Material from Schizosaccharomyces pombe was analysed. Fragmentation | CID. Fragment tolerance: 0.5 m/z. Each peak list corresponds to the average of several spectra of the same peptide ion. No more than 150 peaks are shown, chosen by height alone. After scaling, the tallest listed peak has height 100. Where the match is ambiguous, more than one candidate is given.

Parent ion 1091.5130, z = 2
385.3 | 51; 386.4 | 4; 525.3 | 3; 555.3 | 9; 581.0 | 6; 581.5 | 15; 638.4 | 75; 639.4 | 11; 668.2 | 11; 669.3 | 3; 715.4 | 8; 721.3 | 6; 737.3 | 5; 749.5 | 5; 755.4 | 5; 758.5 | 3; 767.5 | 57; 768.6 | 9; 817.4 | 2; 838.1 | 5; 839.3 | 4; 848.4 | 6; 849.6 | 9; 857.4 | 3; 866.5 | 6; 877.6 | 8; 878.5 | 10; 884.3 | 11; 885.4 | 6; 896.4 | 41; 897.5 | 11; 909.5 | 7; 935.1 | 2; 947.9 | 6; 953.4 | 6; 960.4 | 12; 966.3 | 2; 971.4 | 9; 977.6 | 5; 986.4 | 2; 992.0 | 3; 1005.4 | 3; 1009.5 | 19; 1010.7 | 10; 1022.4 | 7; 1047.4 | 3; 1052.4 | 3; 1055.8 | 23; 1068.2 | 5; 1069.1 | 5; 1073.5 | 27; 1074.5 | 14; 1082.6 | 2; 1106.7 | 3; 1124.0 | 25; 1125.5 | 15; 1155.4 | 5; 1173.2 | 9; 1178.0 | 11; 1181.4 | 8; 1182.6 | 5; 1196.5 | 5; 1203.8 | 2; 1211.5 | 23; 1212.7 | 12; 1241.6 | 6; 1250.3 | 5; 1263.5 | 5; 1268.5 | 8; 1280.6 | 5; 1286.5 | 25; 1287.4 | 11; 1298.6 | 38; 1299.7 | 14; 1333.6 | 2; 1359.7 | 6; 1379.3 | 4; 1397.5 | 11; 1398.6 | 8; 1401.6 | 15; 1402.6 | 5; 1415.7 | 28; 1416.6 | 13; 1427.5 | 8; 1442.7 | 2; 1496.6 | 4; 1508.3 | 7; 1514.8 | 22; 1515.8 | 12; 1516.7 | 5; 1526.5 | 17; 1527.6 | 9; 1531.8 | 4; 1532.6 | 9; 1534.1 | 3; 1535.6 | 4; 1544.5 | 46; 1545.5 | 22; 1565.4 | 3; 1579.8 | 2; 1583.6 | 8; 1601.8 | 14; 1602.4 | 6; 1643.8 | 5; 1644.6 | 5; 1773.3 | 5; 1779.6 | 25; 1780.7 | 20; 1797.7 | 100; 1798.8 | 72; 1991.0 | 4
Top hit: YVFEESESSDLEEGPVPLR
Assignment confidence: 0.99
PTMs: none; Monoisotopic mass: 2181.0114 Da; From protein: Nucleoporin nup146 (nup146, Q09847); Residues: 1036-1054; Order not shown by the fragments: Y1-V2, F3-E4, S9-D10, P15-V16, P17-R19
Assigned peaks: {"385.3": "y3", "386.4": "y3 iso1", "581.5": "y5", "638.4": "y6", "639.4": "y6 iso1", "668.2": "b5", "669.3": "b5 iso1", "737.3": "b6-18", "755.4": "b6", "767.5": "y7", "768.6": "y7 iso1", "866.5": "b7-18", "878.5": "y8-18", "884.3": "b7", "885.4": "b7 iso1", "896.4": "y8", "897.5": "y8 iso1", "953.4": "b8-18", "960.4": "y17^2", "971.4": "b8", "1009.5": "y9", "1082.6": "parent-18^2", "1106.7": "y10-18", "1155.4": "b10-18", "1173.2": "b10", "1211.5": "y11", "1212.7": "y11 iso1", "1268.5": "b11-18", "1280.6": "y12-18", "1286.5": "b11", "1287.4": "b11 iso1", "1298.6": "y12", "1299.7": "y12 iso1", "1397.5": "b12-18", "1398.6": "b12-18 iso1", "1415.7": "b12", "1416.6": "b12 iso1", "1496.6": "y14-18", "1514.8": "y14", "1515.8": "y14 iso1", "1526.5": "b13-18", "1527.6": "b13-18 iso1", "1544.5": "b13", "1545.5": "b13 iso1", "1583.6": "b14-18", "1601.8": "b14", "1643.8": "y15", "1779.6": "b16-18", "1780.7": "b16-18 iso1", "1797.7": "b16", "1798.8": "b16 iso1"}